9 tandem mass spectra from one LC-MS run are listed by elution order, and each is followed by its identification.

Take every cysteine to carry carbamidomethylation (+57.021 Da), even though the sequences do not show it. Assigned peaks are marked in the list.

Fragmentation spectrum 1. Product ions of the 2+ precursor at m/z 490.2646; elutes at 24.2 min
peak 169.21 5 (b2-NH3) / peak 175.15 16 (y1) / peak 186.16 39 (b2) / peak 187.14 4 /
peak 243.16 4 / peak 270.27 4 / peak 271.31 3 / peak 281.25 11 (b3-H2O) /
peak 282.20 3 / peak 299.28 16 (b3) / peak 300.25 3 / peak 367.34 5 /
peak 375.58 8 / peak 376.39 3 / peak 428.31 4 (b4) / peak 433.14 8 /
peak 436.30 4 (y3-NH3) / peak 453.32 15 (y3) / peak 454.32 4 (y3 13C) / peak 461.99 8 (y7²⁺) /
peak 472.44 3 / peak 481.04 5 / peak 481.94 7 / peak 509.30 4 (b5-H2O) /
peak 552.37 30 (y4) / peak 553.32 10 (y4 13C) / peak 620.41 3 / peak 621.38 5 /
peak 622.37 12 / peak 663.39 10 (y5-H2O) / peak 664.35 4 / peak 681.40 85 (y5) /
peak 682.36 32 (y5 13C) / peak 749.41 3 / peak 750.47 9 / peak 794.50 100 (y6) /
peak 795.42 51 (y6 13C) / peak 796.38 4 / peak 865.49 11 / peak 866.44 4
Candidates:
* GKIEVYDR (secure)

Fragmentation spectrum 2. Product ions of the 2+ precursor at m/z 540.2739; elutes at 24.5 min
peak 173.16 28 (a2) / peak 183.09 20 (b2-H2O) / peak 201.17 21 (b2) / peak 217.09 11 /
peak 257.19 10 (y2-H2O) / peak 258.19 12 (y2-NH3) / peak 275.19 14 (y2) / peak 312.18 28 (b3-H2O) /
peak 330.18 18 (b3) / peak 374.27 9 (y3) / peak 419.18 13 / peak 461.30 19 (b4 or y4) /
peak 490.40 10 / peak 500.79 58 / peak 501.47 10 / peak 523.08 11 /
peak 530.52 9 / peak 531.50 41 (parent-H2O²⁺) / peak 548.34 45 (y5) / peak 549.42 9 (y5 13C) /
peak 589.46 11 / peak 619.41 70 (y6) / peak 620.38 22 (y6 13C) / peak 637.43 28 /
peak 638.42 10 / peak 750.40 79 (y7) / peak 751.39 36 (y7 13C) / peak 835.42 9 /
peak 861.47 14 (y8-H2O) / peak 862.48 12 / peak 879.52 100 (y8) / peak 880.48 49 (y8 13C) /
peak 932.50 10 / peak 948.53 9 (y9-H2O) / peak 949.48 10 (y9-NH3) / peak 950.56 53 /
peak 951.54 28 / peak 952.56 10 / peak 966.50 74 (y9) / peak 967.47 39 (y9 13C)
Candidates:
* LSEMASSVQK (secure)

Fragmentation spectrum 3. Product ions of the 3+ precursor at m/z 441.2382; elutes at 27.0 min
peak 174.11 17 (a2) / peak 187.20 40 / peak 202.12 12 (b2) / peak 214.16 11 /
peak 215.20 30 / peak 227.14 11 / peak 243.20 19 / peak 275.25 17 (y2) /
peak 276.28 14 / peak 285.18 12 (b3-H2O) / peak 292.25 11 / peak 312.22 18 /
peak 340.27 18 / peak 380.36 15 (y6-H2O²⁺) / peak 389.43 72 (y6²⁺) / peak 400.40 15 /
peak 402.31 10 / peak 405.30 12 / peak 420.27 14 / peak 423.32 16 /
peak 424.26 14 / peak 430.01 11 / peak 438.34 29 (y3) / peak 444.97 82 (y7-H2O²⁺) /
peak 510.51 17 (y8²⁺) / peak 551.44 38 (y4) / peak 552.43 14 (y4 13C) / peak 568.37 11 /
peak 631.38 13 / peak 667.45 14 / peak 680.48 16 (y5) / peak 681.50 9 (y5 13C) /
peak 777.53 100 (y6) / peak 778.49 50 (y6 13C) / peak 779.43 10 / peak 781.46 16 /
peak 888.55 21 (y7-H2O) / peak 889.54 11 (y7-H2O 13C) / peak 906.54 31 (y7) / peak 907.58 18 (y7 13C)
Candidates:
* NSTIEPELYKK (secure)

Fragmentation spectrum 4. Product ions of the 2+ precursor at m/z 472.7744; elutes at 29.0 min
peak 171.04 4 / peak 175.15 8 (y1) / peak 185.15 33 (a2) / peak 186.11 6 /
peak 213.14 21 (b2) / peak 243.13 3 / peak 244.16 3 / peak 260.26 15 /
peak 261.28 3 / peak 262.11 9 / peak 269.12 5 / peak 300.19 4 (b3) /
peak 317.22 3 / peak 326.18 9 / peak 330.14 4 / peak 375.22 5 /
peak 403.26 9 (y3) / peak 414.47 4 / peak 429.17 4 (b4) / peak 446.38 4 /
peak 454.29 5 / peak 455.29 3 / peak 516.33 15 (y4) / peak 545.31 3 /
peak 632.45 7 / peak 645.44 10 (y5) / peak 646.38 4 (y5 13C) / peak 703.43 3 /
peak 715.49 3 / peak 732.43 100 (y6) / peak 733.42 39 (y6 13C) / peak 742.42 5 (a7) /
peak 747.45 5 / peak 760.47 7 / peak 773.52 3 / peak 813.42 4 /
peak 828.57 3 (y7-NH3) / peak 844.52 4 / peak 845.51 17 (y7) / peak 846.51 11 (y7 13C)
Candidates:
* VLSEIVER (secure)

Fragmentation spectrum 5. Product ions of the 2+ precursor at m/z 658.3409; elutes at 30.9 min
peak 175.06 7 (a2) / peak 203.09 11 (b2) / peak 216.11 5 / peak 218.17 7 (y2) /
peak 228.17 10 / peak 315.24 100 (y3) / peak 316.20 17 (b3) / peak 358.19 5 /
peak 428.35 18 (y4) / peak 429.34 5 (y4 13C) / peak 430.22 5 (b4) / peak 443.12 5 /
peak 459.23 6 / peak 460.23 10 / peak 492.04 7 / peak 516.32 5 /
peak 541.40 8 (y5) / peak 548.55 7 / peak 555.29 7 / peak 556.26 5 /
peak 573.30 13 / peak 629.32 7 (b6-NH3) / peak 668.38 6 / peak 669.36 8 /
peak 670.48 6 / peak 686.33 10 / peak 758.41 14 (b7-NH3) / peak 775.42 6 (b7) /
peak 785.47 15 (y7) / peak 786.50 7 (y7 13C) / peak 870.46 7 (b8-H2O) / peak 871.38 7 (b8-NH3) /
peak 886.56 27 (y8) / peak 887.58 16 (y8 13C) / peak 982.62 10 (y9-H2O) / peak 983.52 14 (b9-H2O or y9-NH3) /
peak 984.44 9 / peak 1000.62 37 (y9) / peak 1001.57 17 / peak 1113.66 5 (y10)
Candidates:
* SDINTDEIIPAK (secure)

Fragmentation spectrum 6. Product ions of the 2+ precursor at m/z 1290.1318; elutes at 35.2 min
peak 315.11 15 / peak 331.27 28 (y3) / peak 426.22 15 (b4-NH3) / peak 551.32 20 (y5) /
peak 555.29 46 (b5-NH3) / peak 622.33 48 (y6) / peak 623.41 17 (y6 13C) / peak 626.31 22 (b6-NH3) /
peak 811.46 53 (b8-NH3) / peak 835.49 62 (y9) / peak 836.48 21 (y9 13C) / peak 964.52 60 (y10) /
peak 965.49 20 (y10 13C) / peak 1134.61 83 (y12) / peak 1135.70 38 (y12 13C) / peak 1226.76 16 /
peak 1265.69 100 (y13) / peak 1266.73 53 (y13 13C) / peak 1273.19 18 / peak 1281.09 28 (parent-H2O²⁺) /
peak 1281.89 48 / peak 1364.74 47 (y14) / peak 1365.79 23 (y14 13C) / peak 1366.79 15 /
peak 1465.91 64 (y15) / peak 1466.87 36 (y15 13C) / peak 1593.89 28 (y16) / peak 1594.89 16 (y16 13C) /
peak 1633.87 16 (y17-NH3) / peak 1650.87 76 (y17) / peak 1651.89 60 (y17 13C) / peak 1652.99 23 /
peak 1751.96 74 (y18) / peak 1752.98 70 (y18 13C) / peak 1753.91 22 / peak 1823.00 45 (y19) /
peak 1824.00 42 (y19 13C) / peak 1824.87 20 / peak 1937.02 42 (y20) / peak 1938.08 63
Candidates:
* QTVNEANATGQTVMGLEGGVAGYGVR (secure)

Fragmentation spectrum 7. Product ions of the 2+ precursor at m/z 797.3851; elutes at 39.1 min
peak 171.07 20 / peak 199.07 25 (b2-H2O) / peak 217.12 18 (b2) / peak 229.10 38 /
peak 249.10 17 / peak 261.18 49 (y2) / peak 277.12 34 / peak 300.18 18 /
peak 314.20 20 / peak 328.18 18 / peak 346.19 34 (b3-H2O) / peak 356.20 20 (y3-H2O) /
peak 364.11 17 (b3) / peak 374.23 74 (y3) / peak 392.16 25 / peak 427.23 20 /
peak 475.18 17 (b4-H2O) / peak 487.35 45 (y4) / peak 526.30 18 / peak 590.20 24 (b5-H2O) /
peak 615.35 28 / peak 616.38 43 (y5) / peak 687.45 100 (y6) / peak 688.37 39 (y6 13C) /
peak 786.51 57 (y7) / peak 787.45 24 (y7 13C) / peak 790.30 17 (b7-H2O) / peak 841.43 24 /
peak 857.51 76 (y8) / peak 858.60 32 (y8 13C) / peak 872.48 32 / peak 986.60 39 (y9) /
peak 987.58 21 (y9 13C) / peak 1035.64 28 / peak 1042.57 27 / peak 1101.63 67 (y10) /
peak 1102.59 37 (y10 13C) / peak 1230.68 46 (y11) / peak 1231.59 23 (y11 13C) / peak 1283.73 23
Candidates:
* ESFEDEAVAEILNK (secure)

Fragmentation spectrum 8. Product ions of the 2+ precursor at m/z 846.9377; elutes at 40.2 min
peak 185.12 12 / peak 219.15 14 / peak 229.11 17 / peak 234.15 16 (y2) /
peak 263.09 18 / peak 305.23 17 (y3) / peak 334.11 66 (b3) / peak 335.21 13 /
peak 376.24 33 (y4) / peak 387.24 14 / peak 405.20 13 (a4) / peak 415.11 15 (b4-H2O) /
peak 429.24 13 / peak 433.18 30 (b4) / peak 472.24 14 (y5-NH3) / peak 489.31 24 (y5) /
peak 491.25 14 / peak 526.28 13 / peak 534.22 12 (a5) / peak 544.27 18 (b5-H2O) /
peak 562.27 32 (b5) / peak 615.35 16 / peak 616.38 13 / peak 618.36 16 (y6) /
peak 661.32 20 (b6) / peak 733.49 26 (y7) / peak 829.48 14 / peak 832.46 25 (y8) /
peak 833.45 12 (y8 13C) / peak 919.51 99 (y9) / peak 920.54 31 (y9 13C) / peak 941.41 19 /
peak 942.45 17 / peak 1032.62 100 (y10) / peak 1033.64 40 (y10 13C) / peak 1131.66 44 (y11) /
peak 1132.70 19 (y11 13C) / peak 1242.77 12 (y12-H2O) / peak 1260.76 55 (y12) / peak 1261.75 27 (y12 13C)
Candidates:
* ADFVEVLSVDELAASK (secure)

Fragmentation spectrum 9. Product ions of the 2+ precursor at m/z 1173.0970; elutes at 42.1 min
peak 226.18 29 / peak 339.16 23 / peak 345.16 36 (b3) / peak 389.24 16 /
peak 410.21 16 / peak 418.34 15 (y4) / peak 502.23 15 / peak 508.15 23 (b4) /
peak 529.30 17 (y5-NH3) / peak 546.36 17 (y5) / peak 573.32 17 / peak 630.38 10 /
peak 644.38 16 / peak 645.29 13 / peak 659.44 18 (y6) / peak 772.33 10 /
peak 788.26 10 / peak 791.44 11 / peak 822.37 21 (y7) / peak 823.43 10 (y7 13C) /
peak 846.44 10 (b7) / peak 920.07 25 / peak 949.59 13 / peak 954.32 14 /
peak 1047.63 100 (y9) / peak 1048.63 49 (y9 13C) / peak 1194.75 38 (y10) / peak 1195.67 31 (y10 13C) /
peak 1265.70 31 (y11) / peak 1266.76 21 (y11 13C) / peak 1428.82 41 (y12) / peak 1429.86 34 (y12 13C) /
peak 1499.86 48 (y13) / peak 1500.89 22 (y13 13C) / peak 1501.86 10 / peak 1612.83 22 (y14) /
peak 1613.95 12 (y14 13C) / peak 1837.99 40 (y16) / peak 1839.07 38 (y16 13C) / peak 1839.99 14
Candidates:
* TDQYPQLAYAFPQYIQGLTK (secure)

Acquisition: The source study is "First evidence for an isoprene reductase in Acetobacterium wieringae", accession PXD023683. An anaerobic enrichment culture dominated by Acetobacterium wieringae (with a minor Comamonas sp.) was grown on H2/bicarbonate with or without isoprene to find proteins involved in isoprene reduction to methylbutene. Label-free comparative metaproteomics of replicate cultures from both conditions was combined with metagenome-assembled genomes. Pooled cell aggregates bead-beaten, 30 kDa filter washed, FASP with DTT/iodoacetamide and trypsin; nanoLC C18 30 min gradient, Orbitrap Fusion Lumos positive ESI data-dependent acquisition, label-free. The sample: organism: enrichment culture (Acetobacterium wieringae and Comamonas sp.); material: cells; medium: H2/bicarbonate minimal medium; treatment: isoprene; time: 10 days. Proteins were proteolysed with trypsin. Instrument: Orbitrap Fusion Lumos (fragmentation by HCD). MS2 resolution: low (0.5 m/z tolerance).